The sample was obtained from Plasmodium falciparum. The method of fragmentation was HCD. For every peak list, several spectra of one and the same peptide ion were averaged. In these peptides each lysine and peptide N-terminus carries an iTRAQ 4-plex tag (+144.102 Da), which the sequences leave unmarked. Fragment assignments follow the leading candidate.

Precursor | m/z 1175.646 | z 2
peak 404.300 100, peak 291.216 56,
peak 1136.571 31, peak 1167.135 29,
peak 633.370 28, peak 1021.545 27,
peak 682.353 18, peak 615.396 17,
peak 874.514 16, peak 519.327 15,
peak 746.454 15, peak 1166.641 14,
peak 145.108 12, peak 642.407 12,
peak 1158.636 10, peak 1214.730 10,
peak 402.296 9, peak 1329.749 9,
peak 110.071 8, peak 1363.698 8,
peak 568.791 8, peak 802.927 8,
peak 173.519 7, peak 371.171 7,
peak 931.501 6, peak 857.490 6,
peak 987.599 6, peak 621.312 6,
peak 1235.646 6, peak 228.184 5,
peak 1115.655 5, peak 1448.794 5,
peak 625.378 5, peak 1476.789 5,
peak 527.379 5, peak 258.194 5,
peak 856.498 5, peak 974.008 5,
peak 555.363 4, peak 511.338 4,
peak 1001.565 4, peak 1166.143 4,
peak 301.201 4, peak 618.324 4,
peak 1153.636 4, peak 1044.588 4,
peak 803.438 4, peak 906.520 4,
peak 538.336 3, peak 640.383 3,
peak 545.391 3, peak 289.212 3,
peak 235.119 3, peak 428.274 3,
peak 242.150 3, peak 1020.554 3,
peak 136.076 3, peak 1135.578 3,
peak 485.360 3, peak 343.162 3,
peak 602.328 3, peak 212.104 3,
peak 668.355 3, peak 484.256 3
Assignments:
291.216 y1 +K
404.300 y2 +L
519.327 y3 +D
633.370 y4 +N
746.454 y5 +I
874.514 y6 +Q
987.599 y7 +I
1115.655 y8 +Q
1214.730 y9 +V
1329.749 y10 +D
258.194 b1 +I
527.379 b3 +IR
642.407 b4 +D
906.520 b6 +TY
1021.545 b7 +D
1136.571 b8 +D
568.791 b8++
1235.646 b9 +V
618.324 b9++
1363.698 b10 +Q
682.353 b10++
1476.789 b11 +I
802.927 b12++ +Q
974.008 b15++ +IND
856.498 y6-H2O
857.490 y6-NH3
625.378 b4-NH3
1448.794 a11
1166.641 p-H2O++
1167.135 p-NH3++
242.150 int(QI)
343.162 int(DVQ)
136.076 immonium Y
145.108 tag ion
803.438 b12++ isotope
Peptide matches:
1. IIRDTYDDVQIQINDLK (99%)
Modified residues: only the fixed ones
Theoretical neutral mass: 2349.2784 Da
Bond coverage: 14 of 16
Order not fixed by the main ion series: I2-R3, T5-Y6